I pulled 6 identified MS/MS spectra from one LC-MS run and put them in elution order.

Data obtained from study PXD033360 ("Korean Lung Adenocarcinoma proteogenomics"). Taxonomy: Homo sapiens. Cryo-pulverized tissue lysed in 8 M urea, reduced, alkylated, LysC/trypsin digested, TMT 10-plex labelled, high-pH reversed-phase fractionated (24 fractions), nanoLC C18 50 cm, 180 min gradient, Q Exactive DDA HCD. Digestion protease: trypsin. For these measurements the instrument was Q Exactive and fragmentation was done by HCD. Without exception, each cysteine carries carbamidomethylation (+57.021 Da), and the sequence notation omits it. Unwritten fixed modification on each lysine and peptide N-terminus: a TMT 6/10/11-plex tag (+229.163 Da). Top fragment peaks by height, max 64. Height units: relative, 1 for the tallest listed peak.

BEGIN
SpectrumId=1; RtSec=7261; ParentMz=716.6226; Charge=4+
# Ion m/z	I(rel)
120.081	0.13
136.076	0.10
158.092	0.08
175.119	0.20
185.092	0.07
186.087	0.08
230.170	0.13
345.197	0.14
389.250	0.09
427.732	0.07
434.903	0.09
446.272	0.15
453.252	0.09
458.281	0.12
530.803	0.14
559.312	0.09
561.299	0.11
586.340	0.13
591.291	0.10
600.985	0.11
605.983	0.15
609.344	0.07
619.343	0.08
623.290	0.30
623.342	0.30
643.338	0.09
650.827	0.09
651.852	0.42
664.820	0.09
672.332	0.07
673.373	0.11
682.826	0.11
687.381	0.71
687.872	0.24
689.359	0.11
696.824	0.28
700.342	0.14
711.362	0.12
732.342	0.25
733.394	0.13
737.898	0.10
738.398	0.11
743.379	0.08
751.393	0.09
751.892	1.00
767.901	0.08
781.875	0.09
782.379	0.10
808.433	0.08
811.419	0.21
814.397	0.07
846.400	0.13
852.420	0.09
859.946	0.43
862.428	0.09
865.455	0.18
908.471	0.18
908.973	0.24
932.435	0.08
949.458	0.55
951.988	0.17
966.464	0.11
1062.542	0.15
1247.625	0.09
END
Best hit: KGCQQGQGAEINAISENTETLR with an M+1 precursor [almost certain]
Modifications: only the fixed ones
Elemental formula: C112[13C]8H202N34[15N]2O42S
Fragment annotation: 751.892 = b(10)²⁺ | 949.458 = y(8) | 651.852 = b(8)²⁺ | 623.342 = b(7)²⁺ | 175.119 = y(1) | 865.455 = b(12)²⁺ | 1062.542 = y(9) | 530.803 = b(5)²⁺ | 230.170 = tag ion | 1247.625 = y(11) | 643.338 = b(8)-NH3²⁺ | 862.428 = y(7) | 559.312 = b(6)²⁺ | 389.250 = y(3) | 808.433 = b(11)²⁺ | 158.092 = y(1)-NH3 | 619.343 = y(5) | 743.379 = b(10)-NH3²⁺ | 932.435 = y(8)-NH3 | 186.087 = internal-QG

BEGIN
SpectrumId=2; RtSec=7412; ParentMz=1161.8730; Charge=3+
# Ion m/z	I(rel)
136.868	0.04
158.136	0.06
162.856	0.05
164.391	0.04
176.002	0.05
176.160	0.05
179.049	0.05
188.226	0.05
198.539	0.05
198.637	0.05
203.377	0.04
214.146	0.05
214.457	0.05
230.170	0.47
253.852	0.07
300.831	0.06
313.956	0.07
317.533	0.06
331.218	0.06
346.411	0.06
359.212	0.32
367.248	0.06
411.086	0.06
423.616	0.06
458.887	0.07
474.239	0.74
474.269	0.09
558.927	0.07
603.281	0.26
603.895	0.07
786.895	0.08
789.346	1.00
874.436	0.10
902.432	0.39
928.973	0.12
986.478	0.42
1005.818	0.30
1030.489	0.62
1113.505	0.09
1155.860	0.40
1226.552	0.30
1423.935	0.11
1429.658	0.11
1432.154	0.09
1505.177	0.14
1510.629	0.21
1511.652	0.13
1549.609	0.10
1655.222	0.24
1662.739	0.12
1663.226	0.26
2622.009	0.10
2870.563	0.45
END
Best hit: EDEGEIQPENKEDSIENVRETDSSNC with an M+2 precursor [highly likely]
Modifications: only the fixed ones
Elemental formula: C134[13C]8H227N37[15N]2O60S
Fragment annotation: 789.346 = b(5) | 474.239 = b(2) | 1030.489 = b(7) | 230.170 = tag ion | 986.478 = b(13)²⁺ | 902.432 = b(6) | 359.212 = b(1) | 1226.552 = y(19)²⁺ | 603.281 = b(3) | 1510.629 = y(13) | 928.973 = b(12)²⁺ | 874.436 = a(6) | 1113.505 = y(17)²⁺ | 331.218 = a(1) | 179.049 = y(1)

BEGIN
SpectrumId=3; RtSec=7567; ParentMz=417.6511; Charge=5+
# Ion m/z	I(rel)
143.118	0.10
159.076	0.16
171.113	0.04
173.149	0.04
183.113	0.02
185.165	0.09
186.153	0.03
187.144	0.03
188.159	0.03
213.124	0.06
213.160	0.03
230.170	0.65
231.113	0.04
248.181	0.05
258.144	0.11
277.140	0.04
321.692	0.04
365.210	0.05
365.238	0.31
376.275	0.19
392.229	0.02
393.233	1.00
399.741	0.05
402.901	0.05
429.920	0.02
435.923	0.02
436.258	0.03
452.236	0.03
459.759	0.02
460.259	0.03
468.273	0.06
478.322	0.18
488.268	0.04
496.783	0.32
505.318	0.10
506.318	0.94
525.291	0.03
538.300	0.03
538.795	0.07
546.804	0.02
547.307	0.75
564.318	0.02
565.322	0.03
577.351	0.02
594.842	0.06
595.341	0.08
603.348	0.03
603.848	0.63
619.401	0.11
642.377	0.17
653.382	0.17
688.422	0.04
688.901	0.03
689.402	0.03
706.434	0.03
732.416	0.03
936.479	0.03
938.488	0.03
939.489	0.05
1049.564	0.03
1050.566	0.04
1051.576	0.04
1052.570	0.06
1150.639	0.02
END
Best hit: YLLSAVLTGHRHEK with an M+2 precursor [almost certain]
Modifications: only the fixed ones
Elemental formula: C89[13C]8H158N24[15N]2O24
Fragment annotation: 393.233 = b(1) | 506.318 = b(2) | 547.307 = y(7)²⁺ | 230.170 = tag ion | 603.848 = y(8)²⁺ | 496.783 = y(6)²⁺ | 365.238 = a(1) | 376.275 = y(1) | 478.322 = a(2) | 653.382 = y(9)²⁺ | 642.377 = y(3) | 159.076 = internal-SA | 258.144 = internal-SAV | 619.401 = b(3) | 505.318 = y(2) | 143.118 = internal-AV-CO | 185.165 = internal-VL-CO | 595.341 = y(8)-NH3²⁺ | 538.795 = y(7)-NH3²⁺ | 594.842 = y(8)-H2O²⁺ | 468.273 = y(5)²⁺ | 365.210 = y(7)³⁺ | 402.901 = y(8)³⁺ | 399.741 = y(4)²⁺ | 171.113 = internal-AV | 488.268 = y(6)-NH3²⁺ | 321.692 = y(3)²⁺ | 688.422 = b(4)-H2O | 732.416 = y(11)²⁺ | 436.258 = y(9)³⁺+i | 538.300 = y(7)-H2O²⁺ | 706.434 = b(4) | 689.402 = y(10)²⁺+i | 213.160 = internal-VL | 452.236 = internal-TGHR | 688.901 = y(10)²⁺ | 460.259 = y(5)-NH3²⁺+i | 435.923 = y(9)³⁺ | 459.759 = y(5)-NH3²⁺

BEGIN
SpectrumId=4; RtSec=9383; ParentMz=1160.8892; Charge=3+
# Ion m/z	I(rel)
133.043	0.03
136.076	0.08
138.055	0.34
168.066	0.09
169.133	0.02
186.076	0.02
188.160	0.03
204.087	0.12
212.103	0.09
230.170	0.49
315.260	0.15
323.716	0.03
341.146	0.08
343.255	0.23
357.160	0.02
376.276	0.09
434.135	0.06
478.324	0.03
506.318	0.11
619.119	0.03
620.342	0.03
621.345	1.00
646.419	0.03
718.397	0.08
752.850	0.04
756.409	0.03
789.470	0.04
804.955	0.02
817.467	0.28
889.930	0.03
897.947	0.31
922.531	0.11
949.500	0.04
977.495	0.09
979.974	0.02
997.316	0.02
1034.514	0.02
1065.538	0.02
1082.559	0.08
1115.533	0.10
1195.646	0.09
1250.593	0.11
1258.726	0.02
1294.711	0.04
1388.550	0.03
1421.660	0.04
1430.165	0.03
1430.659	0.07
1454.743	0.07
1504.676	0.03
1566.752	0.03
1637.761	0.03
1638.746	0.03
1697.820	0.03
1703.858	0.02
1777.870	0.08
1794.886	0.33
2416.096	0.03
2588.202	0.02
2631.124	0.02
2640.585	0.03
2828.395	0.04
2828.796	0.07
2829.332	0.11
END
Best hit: IYDPVCGTDGNTYPNECVLCFENRK with an M+1 precursor [almost certain]
Modifications: only the fixed ones
Elemental formula: C144[13C]8H233N37[15N]2O48S3
Fragment annotation: 621.345 = b(3) | 230.170 = tag ion | 1794.886 = y(12) | 897.947 = y(12)²⁺ | 817.467 = b(5) | 343.255 = b(1) | 315.260 = a(1) | 922.531 = y(5) | 506.318 = b(2) | 1250.593 = b(9) | 1115.533 = y(16)²⁺ | 376.276 = y(1) | 977.495 = b(6) | 1195.646 = y(7) | 212.103 = internal-PN | 718.397 = b(4) | 341.146 = internal-PNE | 136.076 = imm. Y | 1777.870 = y(12)-NH3 | 1082.559 = y(6) | 1454.743 = y(9) | 1430.659 = y(22)²⁺+i | 434.135 = internal-CGTD | 789.470 = a(5) | 949.500 = a(6) | 1294.711 = y(8) | 1421.660 = b(11) | 133.043 = imm. C(cam) | 1430.165 = y(22)²⁺ | 1566.752 = y(10)-NH3 | 1697.820 = y(11) | 646.419 = y(3) | 323.716 = y(3)²⁺ | 478.324 = a(2) | 1034.514 = b(7) | 1065.538 = y(6)-NH3 | 357.160 = internal-PVC

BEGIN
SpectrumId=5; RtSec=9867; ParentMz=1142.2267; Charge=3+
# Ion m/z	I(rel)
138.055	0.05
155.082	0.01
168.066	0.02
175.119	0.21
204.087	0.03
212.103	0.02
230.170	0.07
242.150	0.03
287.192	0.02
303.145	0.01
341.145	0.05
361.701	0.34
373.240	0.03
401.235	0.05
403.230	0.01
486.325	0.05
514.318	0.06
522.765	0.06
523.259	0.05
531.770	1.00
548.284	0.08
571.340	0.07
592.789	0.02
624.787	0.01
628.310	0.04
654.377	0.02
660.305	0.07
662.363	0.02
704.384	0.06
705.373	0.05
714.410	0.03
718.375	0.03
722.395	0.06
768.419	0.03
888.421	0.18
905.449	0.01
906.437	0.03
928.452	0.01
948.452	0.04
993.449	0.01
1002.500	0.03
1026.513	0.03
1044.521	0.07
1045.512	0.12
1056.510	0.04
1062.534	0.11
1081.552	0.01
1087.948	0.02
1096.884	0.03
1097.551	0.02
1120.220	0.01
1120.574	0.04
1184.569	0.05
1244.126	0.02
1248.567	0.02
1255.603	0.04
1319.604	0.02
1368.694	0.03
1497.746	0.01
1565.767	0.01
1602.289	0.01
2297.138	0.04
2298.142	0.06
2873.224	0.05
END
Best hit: GNLGM[Oxidation]NCQQALQTLIQETDPGADYRIDR with an M+2 precursor [highly likely]
Modifications: oxidation on M5
Elemental formula: C139[13C]4H233N42[15N]O50S2
Fragment annotation: 531.770 = y(9)²⁺ | 361.701 = y(5)²⁺ | 175.119 = y(1) | 1045.512 = y(9)-NH3 | 1062.534 = y(9) | 548.284 = internal-DYRI | 230.170 = tag ion | 1044.521 = y(9)-H2O | 571.340 = b(4) | 722.395 = y(5) | 2298.142 = b(19)-CH4SO+i | 522.765 = y(9)-H2O²⁺ | 514.318 = b(3) | 704.384 = y(5)-H2O | 523.259 = y(9)-NH3²⁺ | 401.235 = b(2) | 1184.569 = b(9)-CH4SO | 341.145 = internal-DPGA | 705.373 = y(5)-NH3 | 486.325 = a(3) | 948.452 = y(8)-NH3 | 1255.603 = b(10)-CH4SO | 1056.510 = b(8)-CH4SO | 2297.138 = b(19)-CH4SO | 1368.694 = b(11)-CH4SO | 373.240 = a(2) | 718.375 = b(5) | 768.419 = b(6)-CH4SO | 242.150 = internal-LQ | 1248.567 = b(9) | 654.377 = b(5)-CH4SO | 287.192 = b(1) | 1319.604 = b(10) | 1120.220 = prec-CH4SO³⁺ | 928.452 = b(7)-CH4SO | 155.082 = internal-PG | 403.230 = y(3)

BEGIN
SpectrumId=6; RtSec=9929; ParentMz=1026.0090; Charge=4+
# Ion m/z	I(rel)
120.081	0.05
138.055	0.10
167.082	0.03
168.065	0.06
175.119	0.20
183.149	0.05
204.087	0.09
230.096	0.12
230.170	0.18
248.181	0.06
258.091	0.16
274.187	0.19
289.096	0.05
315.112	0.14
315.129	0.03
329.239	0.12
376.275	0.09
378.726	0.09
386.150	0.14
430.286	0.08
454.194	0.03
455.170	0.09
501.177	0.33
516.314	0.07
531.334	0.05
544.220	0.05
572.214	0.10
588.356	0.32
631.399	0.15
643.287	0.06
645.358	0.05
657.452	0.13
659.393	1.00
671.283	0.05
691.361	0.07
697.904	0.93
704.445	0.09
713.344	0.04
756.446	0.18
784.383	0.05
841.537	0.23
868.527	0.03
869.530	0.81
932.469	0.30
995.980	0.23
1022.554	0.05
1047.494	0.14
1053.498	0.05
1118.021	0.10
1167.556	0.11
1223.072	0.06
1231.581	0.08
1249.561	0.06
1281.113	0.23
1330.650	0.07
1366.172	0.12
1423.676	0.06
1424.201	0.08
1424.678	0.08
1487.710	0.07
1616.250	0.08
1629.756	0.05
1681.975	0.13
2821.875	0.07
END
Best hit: VTTGAPIPCGADAVVQVEDTELIRESDDGTEELEVR with an M+1 precursor [almost certain]
Modifications: only the fixed ones
Elemental formula: C169[13C]4H284N45[15N]O66S
Fragment annotation: 659.393 = b(5) | 869.530 = b(7) | 501.177 = internal-PCGAD | 588.356 = b(4) | 932.469 = y(8) | 1281.113 = y(22)²⁺ | 841.537 = a(7) | 995.980 = y(17)²⁺ | 175.119 = y(1) | 274.187 = y(2) | 756.446 = b(6) | 230.170 = tag ion | 258.091 = internal-PC | 631.399 = a(5) | 1047.494 = y(9) | 386.150 = internal-PCGA | 315.112 = internal-PCG | 1366.172 = y(24)²⁺ | 230.096 = internal-PC-CO | 329.239 = b(1) | 1167.556 = y(20)²⁺ | 1118.021 = y(19)²⁺ | 572.214 = internal-PCGADA | 1231.581 = y(21)²⁺ | 430.286 = b(2) | 1616.250 = y(29)²⁺ | 1330.650 = y(23)²⁺ | 516.314 = y(4) | 1487.710 = y(27)²⁺ | 1249.561 = y(11) | 1223.072 = y(21)-NH3²⁺ | 1423.676 = y(25)²⁺ | 645.358 = y(5) | 1053.498 = y(18)²⁺ | 289.096 = internal-CGA | 531.334 = b(3) | 315.129 = internal-GADA